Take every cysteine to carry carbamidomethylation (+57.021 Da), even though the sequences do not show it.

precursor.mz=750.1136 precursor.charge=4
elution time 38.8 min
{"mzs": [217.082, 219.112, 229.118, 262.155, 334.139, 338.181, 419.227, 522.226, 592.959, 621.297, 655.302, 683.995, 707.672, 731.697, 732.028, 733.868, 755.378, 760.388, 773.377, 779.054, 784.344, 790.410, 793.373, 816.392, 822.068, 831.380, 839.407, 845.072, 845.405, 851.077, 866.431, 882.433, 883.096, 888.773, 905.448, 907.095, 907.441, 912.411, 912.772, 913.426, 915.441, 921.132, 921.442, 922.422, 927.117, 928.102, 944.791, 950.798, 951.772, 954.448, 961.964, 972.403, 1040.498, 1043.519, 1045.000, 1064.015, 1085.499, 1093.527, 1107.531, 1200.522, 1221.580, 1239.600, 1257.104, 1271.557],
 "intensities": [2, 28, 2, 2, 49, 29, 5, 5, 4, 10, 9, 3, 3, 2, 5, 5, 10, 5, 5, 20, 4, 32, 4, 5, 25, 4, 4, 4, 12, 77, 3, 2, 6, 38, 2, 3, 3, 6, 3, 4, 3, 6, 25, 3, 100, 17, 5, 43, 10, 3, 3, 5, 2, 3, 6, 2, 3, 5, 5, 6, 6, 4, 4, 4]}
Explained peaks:
y2	338.181
y5	655.302
y6	784.344
y7	912.411
y8	1040.498
y10	1239.600
y13^2	790.410
y16^2	961.964
y18^3	731.697
y19^3	755.378
y20^3	779.054
y21^3	822.068
y22^3	851.077
y23^3	888.773
y24^3	927.117
y25^3	950.798
b2	219.112
b3	334.139
b19^2	1043.519
y9-18	1093.527
y10-18	1221.580
y14-17^2	839.407
b23-18^2	1257.104
internal-SE	217.082
internal-DL	229.118
y18^3 isotope	732.028
ID: FADLSEAANRNNDALRQAKQESTEYR
Confidence: confident
Also possible: none
Modified residues: none | Explained intensity: 71% | Bond coverage: 16 of 25 | Taxon: Homo sapiens | Residues whose order the peaks leave open: N9-R10, N11-D13, A14-R16, Q17-A18, S22-E24, Y25-R26

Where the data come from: Sample origin: Homo sapiens. Recorded for this sample: clinical group: rheumatoid arthritis; material: CD14+ monocytes; method: LC-MS/MS Q Exactive. Digestion enzyme: trypsin. The method of fragmentation was HCD.